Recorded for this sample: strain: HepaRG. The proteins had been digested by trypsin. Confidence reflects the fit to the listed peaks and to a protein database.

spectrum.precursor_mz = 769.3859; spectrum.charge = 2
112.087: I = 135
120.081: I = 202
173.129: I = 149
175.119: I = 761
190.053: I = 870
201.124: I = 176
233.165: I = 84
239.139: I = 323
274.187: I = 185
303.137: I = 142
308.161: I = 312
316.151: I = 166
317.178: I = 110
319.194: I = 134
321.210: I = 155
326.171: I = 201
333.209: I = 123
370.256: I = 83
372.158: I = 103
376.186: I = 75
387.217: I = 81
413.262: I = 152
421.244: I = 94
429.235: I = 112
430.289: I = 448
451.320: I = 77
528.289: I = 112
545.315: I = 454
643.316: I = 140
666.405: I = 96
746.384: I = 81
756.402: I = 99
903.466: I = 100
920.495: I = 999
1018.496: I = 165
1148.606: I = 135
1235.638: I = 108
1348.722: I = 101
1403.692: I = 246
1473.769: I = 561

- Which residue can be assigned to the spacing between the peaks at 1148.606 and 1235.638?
  For a gap of 87.032, the match is serine (S), with residue mass 87.032.

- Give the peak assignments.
  y_1	175.119
y_3	430.289
y_4	545.315
y_6^2	387.217
y_7	920.495
y_9	1148.606
y_10	1235.638
y_11	1348.722
b_1	190.053
b_2	303.137
y_3-NH3	413.262
y_4-NH3	528.289
y_5-NH3	643.316
y_6-NH3	756.402
y_7-NH3	903.466
y_8-NH3	1018.496
b_2-CH4SO	239.139
b_3-CH4SO	326.171
b_3-H2O	372.158
int. LS-CO	173.129
int. LS	201.124
int. SLD	316.151
int. LDF	376.186
int. LSLD	429.235
imm. R-NH3	112.087
imm. F	120.081

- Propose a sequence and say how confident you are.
    (ac)-M(ox)LSLDFLDDVRR - 99%